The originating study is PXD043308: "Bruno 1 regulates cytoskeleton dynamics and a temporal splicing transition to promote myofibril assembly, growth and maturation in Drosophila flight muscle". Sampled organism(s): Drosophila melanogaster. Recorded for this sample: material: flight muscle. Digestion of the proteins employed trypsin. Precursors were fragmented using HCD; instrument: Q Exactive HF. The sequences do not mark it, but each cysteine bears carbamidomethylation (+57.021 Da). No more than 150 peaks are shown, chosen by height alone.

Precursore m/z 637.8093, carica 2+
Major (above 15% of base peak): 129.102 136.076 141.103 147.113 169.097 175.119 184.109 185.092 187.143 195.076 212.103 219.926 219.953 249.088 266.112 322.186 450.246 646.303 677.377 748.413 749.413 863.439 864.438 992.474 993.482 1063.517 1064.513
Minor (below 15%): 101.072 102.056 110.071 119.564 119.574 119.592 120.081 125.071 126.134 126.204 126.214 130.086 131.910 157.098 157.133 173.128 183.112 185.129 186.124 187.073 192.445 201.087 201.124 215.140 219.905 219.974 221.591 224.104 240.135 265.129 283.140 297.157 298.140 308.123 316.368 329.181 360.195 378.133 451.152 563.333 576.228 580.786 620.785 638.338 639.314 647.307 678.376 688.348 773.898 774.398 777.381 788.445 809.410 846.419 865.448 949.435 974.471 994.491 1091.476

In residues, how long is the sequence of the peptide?
The peptide is 11 residues long.

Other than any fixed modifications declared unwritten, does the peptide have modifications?
No modifications to list.

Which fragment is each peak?
175.119 is y1 +R, 322.186 is y2 +F, 450.246 is y3 +Q, 563.333 is y4 +I, 677.377 is y5 +N, 748.413 is y6 +A, 863.439 is y7 +D, 992.474 is y8 +E, 1063.517 is y9 +A, 580.786 is y10^2+ +P, 212.103 is b2 +NP, 283.140 is b3 +A, 846.419 is y7-NH3, 974.471 is y8-H2O, 195.076 is b2-NH3, 265.129 is b3-H2O, 266.112 is b3-NH3, 184.109 is a2, 141.103 is internal PA-CO, 169.097 is internal PA, 187.073 is internal DA, 201.087 is internal AE, 298.140 is internal PAE, 101.072 is Imm-Q, 102.056 is Imm-E, 120.081 is Imm-F, 678.376 is y5 M+1, 749.413 is y6 M+1, 864.438 is y7 M+1, 865.448 is y7 M+2, 993.482 is y8 M+1, 994.491 is y8 M+2, 1064.513 is y9 M+1

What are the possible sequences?
1. NPAEDANIQFR (confidence 0.99)

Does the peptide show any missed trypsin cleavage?
No, none.